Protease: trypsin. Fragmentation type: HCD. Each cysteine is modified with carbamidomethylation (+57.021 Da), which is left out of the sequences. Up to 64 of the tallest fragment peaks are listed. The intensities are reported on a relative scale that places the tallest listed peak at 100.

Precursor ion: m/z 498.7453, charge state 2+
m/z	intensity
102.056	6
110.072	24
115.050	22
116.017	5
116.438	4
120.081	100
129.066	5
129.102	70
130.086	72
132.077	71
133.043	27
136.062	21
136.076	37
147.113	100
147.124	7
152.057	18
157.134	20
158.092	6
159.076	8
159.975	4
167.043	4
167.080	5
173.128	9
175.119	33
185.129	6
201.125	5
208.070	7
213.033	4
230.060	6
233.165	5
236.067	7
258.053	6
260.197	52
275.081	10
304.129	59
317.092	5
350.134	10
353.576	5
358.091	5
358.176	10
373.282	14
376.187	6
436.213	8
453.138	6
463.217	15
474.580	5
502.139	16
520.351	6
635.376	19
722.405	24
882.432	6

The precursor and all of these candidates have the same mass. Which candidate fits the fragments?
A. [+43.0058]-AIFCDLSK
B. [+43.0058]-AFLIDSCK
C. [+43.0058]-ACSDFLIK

[+43.0058]-ACSDFLIK, listed as C.

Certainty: 99%
Ion assignments: 147.11 is y1, 260.20 is y2, 373.28 is y3, 520.35 is y4, 635.38 is y5, 722.41 is y6, 882.43 is y7, 115.05 is b1, 275.08 is b2, 129.10 is y1-H2O, 130.09 is y1-NH3, 350.13 is int(SDF), 376.19 is int(DFL), 463.22 is int(SDFL), 120.08 is imm(F), 133.04 is imm(C(cam))